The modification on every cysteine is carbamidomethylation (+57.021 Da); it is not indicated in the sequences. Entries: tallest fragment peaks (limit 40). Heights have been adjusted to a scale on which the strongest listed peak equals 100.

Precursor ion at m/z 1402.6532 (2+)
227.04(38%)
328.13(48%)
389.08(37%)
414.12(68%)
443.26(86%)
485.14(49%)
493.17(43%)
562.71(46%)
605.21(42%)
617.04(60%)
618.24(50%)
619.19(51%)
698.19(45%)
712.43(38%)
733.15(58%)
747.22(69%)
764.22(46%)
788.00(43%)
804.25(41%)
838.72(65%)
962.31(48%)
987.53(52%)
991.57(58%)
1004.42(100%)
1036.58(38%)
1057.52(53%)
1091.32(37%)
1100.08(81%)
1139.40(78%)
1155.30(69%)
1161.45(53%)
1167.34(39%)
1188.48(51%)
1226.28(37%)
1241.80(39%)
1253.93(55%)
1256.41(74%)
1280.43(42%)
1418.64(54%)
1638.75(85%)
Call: VTFTPETDFAGPSSISYTVADDNNQK, probable
Molecular formula: C122H182N30O46; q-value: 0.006; Protein: Hemolysin-type calcium-binding region (Tery_3470, Q10YW4)
Annotated peaks: 389.08 (y3), 485.14 (y4-H2O), 733.15 (y6), 804.25 (y7), 1004.42 (y9), 1167.34 (y10), 1638.75 (y15)

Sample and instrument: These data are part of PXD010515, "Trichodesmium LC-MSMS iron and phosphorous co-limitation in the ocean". Sample from Trichodesmium erythraeum IMS101. Conditions of this sample: strain: IMS101. enzyme=trypsin. The spectra were recorded on Orbitrap Fusion. MS2 resolution: low (0.5 m/z tolerance).